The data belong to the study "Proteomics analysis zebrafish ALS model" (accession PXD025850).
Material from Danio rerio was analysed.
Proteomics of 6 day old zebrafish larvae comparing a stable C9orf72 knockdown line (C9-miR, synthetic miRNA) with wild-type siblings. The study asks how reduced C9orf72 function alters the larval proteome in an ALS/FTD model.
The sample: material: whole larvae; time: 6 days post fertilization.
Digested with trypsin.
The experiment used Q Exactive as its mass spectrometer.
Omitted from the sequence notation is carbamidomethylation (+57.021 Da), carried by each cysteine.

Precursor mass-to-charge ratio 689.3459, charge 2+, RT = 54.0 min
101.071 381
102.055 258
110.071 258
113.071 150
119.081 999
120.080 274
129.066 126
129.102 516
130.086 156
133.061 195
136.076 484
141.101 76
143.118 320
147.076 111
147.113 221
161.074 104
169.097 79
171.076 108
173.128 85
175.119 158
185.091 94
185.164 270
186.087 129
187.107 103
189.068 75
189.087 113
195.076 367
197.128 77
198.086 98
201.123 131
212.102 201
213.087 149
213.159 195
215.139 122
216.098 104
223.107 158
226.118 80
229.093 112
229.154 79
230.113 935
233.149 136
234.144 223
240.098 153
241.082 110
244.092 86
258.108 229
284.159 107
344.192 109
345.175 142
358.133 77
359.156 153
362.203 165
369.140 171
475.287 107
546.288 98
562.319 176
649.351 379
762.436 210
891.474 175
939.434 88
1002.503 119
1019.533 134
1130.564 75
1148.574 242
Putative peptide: TQEQELSSLQSK (0.99)
Explained intensity: 42%
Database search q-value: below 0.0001
Measured neutral mass: 1376.677 Da
Fragment ions:
101.071  imm. Q
102.055  imm. E
129.102  y1-H2O
130.086  y1-NH3
147.113  y1
212.102  b2-H2O
213.087  b2-NH3
230.113  b2
234.144  y2
344.192  y3-H2O
345.175  y3-NH3
359.156  b3
362.203  y3
475.287  y4
562.319  y5
649.351  y6
762.436  y7
891.474  y8
1002.503  y9-NH3
1019.533  y9
1130.564  y10-H2O
1148.574  y10